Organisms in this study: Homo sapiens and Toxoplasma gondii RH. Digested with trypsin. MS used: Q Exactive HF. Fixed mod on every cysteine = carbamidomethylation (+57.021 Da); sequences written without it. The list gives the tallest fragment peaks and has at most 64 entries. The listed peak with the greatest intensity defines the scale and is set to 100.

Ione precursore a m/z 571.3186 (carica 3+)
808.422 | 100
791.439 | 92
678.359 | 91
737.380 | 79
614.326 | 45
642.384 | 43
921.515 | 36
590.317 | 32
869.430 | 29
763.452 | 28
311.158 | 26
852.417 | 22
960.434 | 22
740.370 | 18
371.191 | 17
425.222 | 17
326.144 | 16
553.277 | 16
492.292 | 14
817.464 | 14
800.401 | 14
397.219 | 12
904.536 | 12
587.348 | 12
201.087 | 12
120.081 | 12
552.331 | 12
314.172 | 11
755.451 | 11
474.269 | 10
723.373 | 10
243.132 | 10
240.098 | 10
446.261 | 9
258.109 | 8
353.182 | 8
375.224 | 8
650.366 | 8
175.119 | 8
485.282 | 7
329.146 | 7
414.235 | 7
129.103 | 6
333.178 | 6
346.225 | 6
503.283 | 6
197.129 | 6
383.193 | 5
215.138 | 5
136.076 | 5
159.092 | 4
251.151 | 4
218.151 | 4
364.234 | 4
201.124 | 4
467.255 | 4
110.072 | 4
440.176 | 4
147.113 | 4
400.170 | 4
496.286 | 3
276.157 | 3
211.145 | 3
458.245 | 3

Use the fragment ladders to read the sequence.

Precursor m/z = 571.3186, charge = 3+, neutral mass = 1710.934 Da.

y series, read from the C-terminus, beginning at water plus a proton (19.018):
y1 147.113: +128.095 = K
y2 276.157: +129.044 = E
y3 375.224: +99.067 = V
y4 503.283: +128.059 = Q
y5 590.317: +87.034 = S
y6 737.380: +147.063 = F
y7 808.422: +71.042 = A
y8 921.515: +113.093 = L/I
From: last y ion; to: whole peptide (MH+); difference: 790.43 = an unresolved gap

The b series is read from the N-terminus and starts from a proton (1.007):
b2 251.151: +250.144 = a gap that fits H + L/I (order open)
b3 364.234: +113.083 = L/I
b4 492.292: +128.058 = Q
b? 678.359: +186.067 = a gap that fits W, or A + D, or E + G (order open)
b? 791.439: +113.080 = L/I
b? 904.536: +113.097 = L/I

The steps fix [gap 250.144]LQ[gap 186.067]LLAFSQVEK, where a mass stands for residues that they leave open. L is written for L/I.

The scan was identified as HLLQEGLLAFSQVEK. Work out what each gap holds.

250.144: HL, 250.143 by calculation
186.067: EG, 186.064 by calculation
Total: 1710.930 Da calculated, 1710.934 Da from the precursor.

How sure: 99%
Peak annotations: 110.07: imm. H | 120.08: imm. F | 129.10: y1-H2O | 147.11: y1 | 240.10: int QE-H2O | 251.15: b2 | 258.11: int QE | 276.16: y2 | 346.23: b3-H2O | 353.18: int LQE-H2O | 364.23: b3 | 371.19: int LQE | 375.22: y3 | 492.29: b4 | 503.28: y4 | 590.32: y5 | 650.37: a6 | 678.36: b6 | 737.38: y6 | 763.45: a7 | 791.44: b7 | 808.42: y7 | 904.54: b8 | 921.52: y8